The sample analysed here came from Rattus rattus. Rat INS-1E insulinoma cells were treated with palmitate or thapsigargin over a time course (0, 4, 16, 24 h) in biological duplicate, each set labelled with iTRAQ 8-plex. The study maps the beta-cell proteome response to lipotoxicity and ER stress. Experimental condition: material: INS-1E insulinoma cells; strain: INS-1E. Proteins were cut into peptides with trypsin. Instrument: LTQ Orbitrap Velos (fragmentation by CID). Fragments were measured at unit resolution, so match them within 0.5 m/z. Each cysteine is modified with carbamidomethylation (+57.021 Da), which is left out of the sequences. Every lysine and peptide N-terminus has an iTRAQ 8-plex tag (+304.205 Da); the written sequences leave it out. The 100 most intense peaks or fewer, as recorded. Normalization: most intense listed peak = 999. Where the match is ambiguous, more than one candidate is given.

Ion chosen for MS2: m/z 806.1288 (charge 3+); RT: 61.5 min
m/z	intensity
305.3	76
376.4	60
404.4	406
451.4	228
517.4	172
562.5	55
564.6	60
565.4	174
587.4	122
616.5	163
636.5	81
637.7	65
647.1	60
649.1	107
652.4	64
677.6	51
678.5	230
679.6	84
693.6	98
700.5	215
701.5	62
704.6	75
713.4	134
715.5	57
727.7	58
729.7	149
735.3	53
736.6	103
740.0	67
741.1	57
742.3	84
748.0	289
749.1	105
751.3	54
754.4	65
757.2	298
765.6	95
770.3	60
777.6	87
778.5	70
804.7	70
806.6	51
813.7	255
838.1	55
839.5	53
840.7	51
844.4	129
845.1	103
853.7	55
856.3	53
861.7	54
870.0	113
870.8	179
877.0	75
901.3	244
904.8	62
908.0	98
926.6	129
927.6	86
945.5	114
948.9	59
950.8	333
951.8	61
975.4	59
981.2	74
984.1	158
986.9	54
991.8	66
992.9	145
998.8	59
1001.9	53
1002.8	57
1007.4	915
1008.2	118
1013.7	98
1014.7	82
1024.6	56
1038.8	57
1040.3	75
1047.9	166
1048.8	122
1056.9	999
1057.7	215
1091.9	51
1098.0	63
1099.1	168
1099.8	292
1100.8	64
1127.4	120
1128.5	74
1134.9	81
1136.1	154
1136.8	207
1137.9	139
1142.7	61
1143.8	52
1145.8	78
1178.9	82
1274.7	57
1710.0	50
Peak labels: a1 at 376.4, b1 at 404.4, y1 at 451.4, b2 at 517.4, b8-H2O^2 at 564.6, y2 at 565.4, b3 at 616.5, y8^2 at 636.5, y3 at 678.5, y3 13C at 679.6, b10-H2O^2 at 704.6, b10^2 at 713.4, b4 at 729.7, y10^2 at 736.6, b11-H2O^2 at 748.0, b11^2 at 757.2, b12^2 at 813.7, y12^2 at 844.4, b13^2 at 870.0, y13^2 at 901.3, b14^2 at 926.6, b6 at 945.5, y14^2 at 950.8, y6 at 991.8, y15^2 at 1007.4, y7 at 1142.7, y7 13C at 1143.8, b8 at 1145.8, b9 at 1274.7
Assignment: VIVLSEAEEESLILNK with a sodium ion in place of a proton (+21.982 Da); the site is not settled
Match confidence: high, 90%
Observed mass: 2415.365 Da